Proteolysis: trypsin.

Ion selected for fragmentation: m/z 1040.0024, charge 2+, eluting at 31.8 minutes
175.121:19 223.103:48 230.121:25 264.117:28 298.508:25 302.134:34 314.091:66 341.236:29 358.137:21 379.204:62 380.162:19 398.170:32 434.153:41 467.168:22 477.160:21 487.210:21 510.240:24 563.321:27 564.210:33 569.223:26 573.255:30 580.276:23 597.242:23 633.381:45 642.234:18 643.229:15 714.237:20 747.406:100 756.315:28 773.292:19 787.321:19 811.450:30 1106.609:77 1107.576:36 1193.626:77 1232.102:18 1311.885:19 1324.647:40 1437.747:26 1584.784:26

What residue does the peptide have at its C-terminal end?
R = arginine.

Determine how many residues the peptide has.
17 residues in total.

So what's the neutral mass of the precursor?
A neutral mass of 2077.990 Da follows from (m/z − 1.00728) × 2.

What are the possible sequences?
* DESYFIMSPYVNPFTLR (confident)

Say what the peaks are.
y_1	175.12
y_5	633.38
y_6	747.41
y_9	1106.61
y_10	1193.63
y_11	1324.65
y_12	1437.75
y_13	1584.78
b_5	642.23
b_3-H2O	314.09
b_4-H2O	477.16
int SYF-H2O	380.16
int SYF	398.17
b_5 13C	643.23

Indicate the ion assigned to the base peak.
m/z 747.406, ion y_6, the last 6 residues (NPFTLR), charge 1+.

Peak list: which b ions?
b5.

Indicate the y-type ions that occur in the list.
y1, y5, y6, y9, y10, y11, y12 and y13.

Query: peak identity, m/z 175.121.
Peak at m/z 175.121, assigned y_1: the last residue (R), charge 1+.